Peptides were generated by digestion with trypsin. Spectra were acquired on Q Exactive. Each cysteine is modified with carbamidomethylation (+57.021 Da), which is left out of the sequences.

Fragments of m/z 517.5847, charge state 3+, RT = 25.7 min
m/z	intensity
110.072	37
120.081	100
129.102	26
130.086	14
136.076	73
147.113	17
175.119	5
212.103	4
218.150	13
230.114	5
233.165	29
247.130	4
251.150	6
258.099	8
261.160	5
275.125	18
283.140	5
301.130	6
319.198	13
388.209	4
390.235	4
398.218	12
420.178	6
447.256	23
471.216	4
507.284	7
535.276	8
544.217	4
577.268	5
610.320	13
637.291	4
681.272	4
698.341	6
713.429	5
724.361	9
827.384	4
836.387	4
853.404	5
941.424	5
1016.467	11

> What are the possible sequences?
FLHHYENYGATAK (0.99)

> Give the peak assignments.
110.07 → Imm-H
120.08 → Imm-F
129.10 → y1-H2O+
130.09 → y1-NH3+
136.08 → Imm-Y
147.11 → y1+
212.10 → int. GAT-H2O
218.15 → y2+
230.11 → int. GAT
233.17 → a2+
247.13 → int. HH-CO
251.15 → int. LH
261.16 → b2+
275.13 → int. HH
301.13 → int. HY
319.20 → y3+
388.21 → int. LHH
390.24 → y4+
398.22 → b3+
447.26 → y5+
471.22 → b7++
507.28 → a4+
535.28 → b4+
544.22 → int. HYEN
577.27 → y10++
610.32 → y6+
698.34 → b5+
724.36 → y7+
827.38 → b6+
853.40 → y8+
941.42 → b7+
1016.47 → y9+